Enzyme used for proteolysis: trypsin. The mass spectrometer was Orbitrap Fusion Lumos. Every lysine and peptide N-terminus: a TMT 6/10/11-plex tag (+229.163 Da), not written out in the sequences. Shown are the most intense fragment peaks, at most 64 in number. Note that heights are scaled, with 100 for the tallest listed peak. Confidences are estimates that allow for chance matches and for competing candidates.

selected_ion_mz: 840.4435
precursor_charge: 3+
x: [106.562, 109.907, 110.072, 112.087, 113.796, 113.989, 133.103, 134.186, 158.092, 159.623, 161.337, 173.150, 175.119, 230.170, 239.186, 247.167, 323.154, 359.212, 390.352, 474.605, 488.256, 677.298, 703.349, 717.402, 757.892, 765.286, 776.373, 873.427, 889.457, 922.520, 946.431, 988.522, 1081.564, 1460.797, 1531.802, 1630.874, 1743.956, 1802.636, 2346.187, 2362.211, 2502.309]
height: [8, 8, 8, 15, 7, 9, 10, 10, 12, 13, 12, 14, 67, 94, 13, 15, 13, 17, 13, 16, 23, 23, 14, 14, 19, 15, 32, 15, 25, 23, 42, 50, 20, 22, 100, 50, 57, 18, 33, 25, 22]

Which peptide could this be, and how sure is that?
* EESQNEIKDVLVWSNDR: 99%

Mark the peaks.
112.087	immonium R-NH3
158.092	y1-NH3
175.119	y1
230.170	tag ion
359.212	b1
488.256	b2
677.298	y5
703.349	b4
757.892	b9-NH3++
776.373	y6
889.457	y7
946.431	b6
988.522	y8
1460.797	y10
1531.802	b9
1630.874	b10
1743.956	b11

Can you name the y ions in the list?
y1, y5, y6, y7, y8 and y10.

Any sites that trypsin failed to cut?
The missed-cleavage count is 1, with no cut after K8.

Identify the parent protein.
PTPRF interacting protein alpha 1 (PPFIA1, A0A8P0THW4), residues 1085 to 1101; the same sequence is also encoded elsewhere (other genes: 2).

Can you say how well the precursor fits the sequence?
Expected m/z 840.4429; deviation +0.7 ppm.